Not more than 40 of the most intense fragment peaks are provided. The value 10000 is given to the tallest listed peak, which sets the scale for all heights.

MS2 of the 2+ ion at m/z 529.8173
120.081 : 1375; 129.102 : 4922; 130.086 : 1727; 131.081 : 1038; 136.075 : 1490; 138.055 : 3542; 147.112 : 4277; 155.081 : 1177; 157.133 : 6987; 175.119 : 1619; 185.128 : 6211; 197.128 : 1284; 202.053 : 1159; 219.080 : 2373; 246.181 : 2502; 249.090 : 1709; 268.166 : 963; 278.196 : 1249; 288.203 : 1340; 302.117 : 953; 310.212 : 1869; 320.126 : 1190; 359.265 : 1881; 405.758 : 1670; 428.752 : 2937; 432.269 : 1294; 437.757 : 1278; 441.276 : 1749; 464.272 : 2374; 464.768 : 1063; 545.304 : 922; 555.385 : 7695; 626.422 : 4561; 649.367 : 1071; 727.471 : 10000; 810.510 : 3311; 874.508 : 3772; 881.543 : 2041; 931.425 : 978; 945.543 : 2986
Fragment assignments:
147.112,y1
246.181,y2
359.265,y3
555.385,y5
278.196,y5(2+)
626.422,y6
727.471,y7
874.508,y8
437.757,y8(2+)
945.543,y9
185.128,b2
129.102,y1-18
130.086,y1-17
810.510,y8-64
405.758,y8-64(2+)
428.752,y8-18(2+)
881.543,y9-64
464.272,y9-18(2+)
268.166,b3-64
157.133,a2
197.128,internal-PV
219.080,internal-AM[Oxidation]
249.090,internal-M[Oxidation]T
302.117,internal-AM[Oxidation]T-18
310.212,internal-PVI
320.126,internal-AM[Oxidation]T
Top candidate: IAM[Oxidation]TAPVIVK
Certainty: 0.99
Chemical formula: C48H87N11O13S
Calculated monoisotopic mass: 1057.6206 Da
Error: -0.5 ppm
Share of listed intensity explained: 81%
Source protein: Heme-binding protein 1 (soul5, A0A8C4H5Q2)
Location: 101-110
Order not shown by the fragments: P6-V7

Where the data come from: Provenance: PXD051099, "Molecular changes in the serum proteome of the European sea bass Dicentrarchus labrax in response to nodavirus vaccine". Taxonomy: Dicentrarchus labrax. The sample: material: blood serum. The enzyme used for digestion was trypsin. Instrument for these spectra: Orbitrap Exploris 480.